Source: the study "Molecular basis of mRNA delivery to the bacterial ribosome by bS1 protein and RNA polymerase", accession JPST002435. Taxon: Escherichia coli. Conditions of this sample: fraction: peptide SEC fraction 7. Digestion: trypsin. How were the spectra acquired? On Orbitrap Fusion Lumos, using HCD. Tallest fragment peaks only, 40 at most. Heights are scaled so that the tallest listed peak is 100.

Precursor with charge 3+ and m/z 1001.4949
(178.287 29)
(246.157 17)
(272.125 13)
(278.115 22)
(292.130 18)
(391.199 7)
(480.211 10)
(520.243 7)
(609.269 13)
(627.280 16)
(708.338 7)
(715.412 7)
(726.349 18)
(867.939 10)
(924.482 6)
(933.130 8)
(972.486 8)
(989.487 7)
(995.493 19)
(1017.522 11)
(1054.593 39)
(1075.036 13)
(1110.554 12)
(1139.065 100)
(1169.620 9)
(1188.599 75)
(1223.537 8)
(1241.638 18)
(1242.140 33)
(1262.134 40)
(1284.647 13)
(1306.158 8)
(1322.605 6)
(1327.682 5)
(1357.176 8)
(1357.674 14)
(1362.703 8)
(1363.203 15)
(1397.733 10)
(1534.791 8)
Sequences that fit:
* STTW[Trp->Kynurenin]FVGADWLAEHIDDPEIQIIDAR [0.90]
Modified residues: oxidation to kynurenine on W4
Theoretical neutral mass: 3001.4458 Da
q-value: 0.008
Species: Escherichia coli
Observed mass: 3001.463 Da
Fragment ions:
246.157  y2+
272.125  b3-H2O+
292.130  int. TW[Trp->Kynurenin]
480.211  b4+
609.269  b5-H2O+
627.280  b5+
708.338  b6-H2O+
715.412  y6+
726.349  b6+
867.939  y15++
924.482  y16++
972.486  y25+++
995.493  precursor-H2O+++
1017.522  y17++
1054.593  y9+
1075.036  y18++
1110.554  y19++
1139.065  y20++
1169.620  y10+
1188.599  y21++
1262.134  y22++
1284.647  y11+
1357.176  y23++
1357.674  y23++ 13C
1397.733  y12+
1534.791  y13+